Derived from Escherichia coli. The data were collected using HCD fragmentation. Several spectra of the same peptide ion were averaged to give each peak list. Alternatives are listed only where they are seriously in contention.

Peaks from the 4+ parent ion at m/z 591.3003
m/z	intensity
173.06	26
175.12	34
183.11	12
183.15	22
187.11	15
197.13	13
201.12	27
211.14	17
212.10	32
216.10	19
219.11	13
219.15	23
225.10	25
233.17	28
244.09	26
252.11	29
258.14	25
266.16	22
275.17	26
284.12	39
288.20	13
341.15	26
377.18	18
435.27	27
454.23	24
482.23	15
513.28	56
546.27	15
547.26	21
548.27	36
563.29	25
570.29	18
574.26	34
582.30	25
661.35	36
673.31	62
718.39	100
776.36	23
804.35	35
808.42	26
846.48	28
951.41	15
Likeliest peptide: RLGADC[+57.0215]MFLDISHKPADFIR
Confidence: probable
Calculated monoisotopic mass: 2361.1722 Da | Intensity explained: 40% | Backbone bonds with an ion: 9 of 19 | Order not fixed by the main ion series: R1-D5, L9-H13, P15-D17
What each peak is:
175.12  y1
244.09  GAD internal
284.12  PAD internal
288.20  y2
435.27  y3
513.28  b5
673.31  b6
718.39  y6
776.36  a7
804.35  b7
846.48  y7
951.41  b8